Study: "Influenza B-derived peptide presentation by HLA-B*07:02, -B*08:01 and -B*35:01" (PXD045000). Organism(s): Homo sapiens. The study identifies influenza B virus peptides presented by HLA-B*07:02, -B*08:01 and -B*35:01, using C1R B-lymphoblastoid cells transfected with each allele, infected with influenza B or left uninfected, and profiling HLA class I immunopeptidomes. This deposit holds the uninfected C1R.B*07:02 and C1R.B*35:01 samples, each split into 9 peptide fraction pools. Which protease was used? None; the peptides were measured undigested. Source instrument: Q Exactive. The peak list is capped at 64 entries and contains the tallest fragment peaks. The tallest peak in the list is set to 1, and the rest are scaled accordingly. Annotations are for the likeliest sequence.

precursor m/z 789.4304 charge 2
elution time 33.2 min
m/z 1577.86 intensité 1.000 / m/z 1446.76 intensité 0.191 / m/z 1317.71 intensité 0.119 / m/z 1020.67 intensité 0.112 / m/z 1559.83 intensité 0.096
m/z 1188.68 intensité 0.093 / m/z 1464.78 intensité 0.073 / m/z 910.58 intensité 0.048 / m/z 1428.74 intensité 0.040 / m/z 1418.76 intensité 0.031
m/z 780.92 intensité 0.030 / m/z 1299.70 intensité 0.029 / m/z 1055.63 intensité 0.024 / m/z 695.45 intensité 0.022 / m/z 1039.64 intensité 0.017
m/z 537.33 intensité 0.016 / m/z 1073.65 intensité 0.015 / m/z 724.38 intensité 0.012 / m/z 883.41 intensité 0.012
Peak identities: 883.41 = y7 | 695.45 = b6 | 910.58 = b8 +SK | 1073.65 = b9 +Y | 537.33 = b9 2+ | 1188.68 = b10 +D | 1317.71 = b11 +E | 1446.76 = b12 +E | 1055.63 = b9-H2O | 1299.70 = b11-H2O | 1428.74 = b12-H2O | 1418.76 = a12 | 780.92 = prec-NH3 2+ | 1577.86 = prec
Best candidate: KPRSILSKYDEEL (0.99)
Chemical formula: C70H116N18O23
Theoretical neutral mass: 1576.8461 Da
Share of listed intensity explained: 84%
Cleavages seen: 6 of 12
Protein: U4/U6.U5 tri-snRNP-associated protein 1 (SART1, O43290)
Residues: 329-341
Observed mass: 1576.846 Da
Order not shown by the fragments: K1-L6, S7-K8